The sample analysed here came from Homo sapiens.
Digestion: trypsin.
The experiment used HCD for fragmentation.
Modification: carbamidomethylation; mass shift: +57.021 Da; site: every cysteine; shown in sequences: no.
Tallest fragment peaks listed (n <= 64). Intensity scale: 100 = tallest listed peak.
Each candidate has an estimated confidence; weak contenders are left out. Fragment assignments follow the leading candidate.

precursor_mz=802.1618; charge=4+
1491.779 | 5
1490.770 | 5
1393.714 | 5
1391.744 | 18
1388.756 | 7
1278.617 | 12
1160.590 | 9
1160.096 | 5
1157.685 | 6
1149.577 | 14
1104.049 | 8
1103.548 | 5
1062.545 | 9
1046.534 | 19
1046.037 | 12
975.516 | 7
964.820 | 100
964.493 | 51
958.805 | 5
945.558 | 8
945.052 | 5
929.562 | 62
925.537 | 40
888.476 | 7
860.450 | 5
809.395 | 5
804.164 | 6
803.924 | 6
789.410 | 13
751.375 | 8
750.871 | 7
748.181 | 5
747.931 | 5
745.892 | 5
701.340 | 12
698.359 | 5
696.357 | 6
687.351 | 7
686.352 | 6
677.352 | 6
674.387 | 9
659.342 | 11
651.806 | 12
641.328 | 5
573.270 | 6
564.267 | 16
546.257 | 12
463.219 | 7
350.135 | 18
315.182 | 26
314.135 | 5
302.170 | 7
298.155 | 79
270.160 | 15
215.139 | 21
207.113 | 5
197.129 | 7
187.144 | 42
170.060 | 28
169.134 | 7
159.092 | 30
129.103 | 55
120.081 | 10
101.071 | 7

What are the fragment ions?
101.07 = immonium Q, 120.08 = immonium F, 129.10 = y1-H2O+, 159.09 = immonium W, 298.16 = b2-NH3+, 314.14 = internal-PSE, 315.18 = b2+, 573.27 = internal-PSEMK, 674.39 = y5+, 686.35 = b17+++, 687.35 = y12-H2O++, 696.36 = y12++, 745.89 = y13++, 789.41 = y6+, 888.48 = y7+, 964.49 = b16++, 975.52 = y8+, 1046.04 = y18++, 1046.53 = y18++ 13C, 1062.55 = y9+, 1103.55 = y19++, 1104.05 = y19++ 13C, 1149.58 = y10+, 1160.10 = y20++, 1160.59 = y20++ 13C, 1278.62 = y11+, 1490.77 = y13+, 1491.78 = y13+ 13C

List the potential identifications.
WKPSEMKLDPFQEVVLESSSVDELREK (near certain, 99%)

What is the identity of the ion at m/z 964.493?
m/z 964.493 corresponds to b16++, i.e. the first 16 residues (WKPSEMKLDPFQEVVL), charge 2+.

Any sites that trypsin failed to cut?
Yes: after K7 and R25 (2 in all).